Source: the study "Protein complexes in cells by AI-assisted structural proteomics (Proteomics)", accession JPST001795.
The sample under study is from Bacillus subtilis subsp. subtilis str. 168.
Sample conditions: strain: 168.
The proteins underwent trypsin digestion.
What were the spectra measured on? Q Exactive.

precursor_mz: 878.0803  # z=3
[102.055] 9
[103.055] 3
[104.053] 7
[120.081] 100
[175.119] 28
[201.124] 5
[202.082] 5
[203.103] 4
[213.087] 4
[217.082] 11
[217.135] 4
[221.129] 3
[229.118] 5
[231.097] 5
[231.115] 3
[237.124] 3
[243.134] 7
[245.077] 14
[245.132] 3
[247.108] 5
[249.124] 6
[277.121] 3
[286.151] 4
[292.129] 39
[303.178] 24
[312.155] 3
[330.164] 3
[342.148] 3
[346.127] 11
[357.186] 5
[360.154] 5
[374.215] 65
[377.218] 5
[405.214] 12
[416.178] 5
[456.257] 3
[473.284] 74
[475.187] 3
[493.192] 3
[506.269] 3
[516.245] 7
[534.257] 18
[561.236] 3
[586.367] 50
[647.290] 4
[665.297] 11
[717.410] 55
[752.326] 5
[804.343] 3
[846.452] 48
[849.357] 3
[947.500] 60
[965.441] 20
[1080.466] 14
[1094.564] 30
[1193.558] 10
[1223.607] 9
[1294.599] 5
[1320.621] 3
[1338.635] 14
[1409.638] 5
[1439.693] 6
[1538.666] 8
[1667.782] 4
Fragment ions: [(175.119, "y1 +R"), (303.178, "y2 +Q"), (374.215, "y3 +A"), (473.284, "y4 +V"), (586.367, "y5 +I"), (717.410, "y6 +M"), (846.452, "y7 +E"), (947.500, "y8 +T"), (1094.564, "y9 +F"), (1223.607, "y10 +E"), (1338.635, "y11 +D"), (1439.693, "y12 +T"), (1667.782, "y14 +DL"), (292.129, "b3 +SGF"), (405.214, "b4 +L"), (534.257, "b5 +E"), (665.297, "b6 +M"), (752.326, "b7 +S"), (965.441, "b9 +NV"), (1080.466, "b10 +D"), (1193.558, "b11 +L"), (1294.599, "b12 +T"), (1409.638, "b13 +D"), (1538.666, "b14 +E"), (286.151, "y2-17"), (357.186, "y3-17"), (456.257, "y4-17"), (1320.621, "y11-18"), (516.245, "b5-18"), (647.290, "b6-18"), (377.218, "a4"), (201.124, "int DL-28"), (202.082, "int SN"), (203.103, "int TE-28"), (213.087, "int TE-18"), (217.082, "int TD"), (217.135, "int MI-28"), (221.129, "int FT-28"), (229.118, "int DL"), (231.097, "int TE"), (231.115, "int FT-18"), (243.134, "int LE"), (245.077, "int DE"), (245.132, "int MI"), (249.124, "int FT"), (277.121, "int EF"), (312.155, "int DLT-18"), (330.164, "int DLT"), (346.127, "int TDE"), (416.178, "int SNVD"), (493.192, "int TDEF"), (102.055, "imm(E)"), (104.053, "imm(M)"), (120.081, "imm(F)")]
Candidate peptides:
  SGFLEMSNVDLTDEFTEMIVAQR, almost certain, 99%
Modifications: none
Chemical formula: C113H178N28O40S2
Monoisotopic mass: 2631.2197 Da
Mass error: -0.2 ppm
Intensity explained: 96%
Protein match: Flagellar basal-body rod protein FlgG (flgG, P23446)
Protein's organism: Bacillus subtilis
Neutral mass: 2631.219 Da
Order not fixed by the main ion series: S1-F3, N8-V9